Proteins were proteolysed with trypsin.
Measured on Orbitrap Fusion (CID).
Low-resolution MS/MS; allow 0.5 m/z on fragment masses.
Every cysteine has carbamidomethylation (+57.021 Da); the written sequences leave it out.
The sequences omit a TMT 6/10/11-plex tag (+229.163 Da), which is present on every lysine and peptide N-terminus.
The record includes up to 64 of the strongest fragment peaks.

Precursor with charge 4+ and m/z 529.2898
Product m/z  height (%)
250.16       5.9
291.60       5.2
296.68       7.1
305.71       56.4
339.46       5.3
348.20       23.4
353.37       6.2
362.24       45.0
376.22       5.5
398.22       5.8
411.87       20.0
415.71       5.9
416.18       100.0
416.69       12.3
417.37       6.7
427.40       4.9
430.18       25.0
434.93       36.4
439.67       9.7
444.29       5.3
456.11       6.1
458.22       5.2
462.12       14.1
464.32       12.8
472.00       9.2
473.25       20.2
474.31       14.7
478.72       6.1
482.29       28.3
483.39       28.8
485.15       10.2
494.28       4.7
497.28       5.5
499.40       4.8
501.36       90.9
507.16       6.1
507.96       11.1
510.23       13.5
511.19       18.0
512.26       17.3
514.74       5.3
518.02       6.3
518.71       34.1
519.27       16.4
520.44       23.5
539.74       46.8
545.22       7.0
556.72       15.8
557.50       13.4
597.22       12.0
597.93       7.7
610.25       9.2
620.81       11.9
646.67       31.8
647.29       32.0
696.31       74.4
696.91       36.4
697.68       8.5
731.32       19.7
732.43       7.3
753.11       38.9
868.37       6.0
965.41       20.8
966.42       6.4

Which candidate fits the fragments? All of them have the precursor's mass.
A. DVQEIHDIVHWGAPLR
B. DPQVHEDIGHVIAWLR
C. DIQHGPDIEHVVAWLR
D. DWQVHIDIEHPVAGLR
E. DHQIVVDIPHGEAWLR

DHQIVVDIPHGEAWLR, labeled E. Matched b and y fragment ions: 6 for A, 4 for B, 9 for C, 6 for D and 22 for E.

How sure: 99%
Peak annotations:
y12^2+	696.31
b3^2+	305.71
y9^2+	539.74
b4^2+	362.24
y13^2+	753.11
y7^2+	434.93
b7^2+	518.71
y11^2+	646.67
y8^2+	483.39
b2	482.29
y8	965.41
b5^2+	411.87
y6	731.32
b10^3+	462.12
y10^2+	597.22
b3	610.25
y6 isotope	732.43
y4	545.22
y8 isotope	966.42
y7	868.37